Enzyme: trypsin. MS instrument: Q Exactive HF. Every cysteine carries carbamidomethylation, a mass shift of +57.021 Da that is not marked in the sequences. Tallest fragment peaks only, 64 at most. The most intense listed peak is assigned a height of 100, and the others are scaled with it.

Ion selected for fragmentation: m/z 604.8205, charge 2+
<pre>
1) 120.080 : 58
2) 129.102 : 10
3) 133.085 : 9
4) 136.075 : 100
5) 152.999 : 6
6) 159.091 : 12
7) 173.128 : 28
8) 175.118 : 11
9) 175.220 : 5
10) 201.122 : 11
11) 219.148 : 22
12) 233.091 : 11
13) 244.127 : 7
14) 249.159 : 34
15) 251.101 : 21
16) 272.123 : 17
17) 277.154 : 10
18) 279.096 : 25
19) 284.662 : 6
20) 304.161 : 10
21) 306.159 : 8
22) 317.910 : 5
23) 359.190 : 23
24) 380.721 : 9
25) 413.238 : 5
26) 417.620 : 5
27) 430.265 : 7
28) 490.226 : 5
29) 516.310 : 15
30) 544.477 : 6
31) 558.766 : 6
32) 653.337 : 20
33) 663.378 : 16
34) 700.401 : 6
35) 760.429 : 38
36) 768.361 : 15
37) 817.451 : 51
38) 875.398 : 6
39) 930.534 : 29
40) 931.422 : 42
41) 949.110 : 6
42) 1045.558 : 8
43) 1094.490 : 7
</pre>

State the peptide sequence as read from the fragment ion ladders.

Taking the precursor at m/z 604.8205 with its charge of 2+, we get a neutral mass of 1207.626 Da.

y ions in order from the C-terminus, measured from water plus a proton (19.018):
y1 175.118: +156.100 = R
y2 304.161: +129.043 = E
y4 516.310: +212.149 = a gap that could be L/I + V
y5 663.378: +147.068 = F
y6 760.429: +97.051 = P
y7 817.451: +57.022 = G
y8 930.534: +113.083 = L/I
y9 1045.558: +115.024 = D
Step from the last y ion to MH+: 163.08 = Y

These steps get as far as YDLGPF(212.149 Da)ER, leaving the gaps open. L = Leu or Ile.

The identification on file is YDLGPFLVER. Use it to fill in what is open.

The gap of 212.149 is LV, calculated 212.152.
Total: 1207.624 Da calculated, 1207.626 Da from the precursor.

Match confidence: 0.99
Ions assigned: y1 = 175.118; y2 = 304.161; y4 = 516.310; y5 = 663.378; y6 = 760.429; y6^2 = 380.721; y7 = 817.451; y8 = 930.534; y9 = 1045.558; b2 = 279.096; a2 = 251.101; F immonium = 120.080; Y immonium = 136.075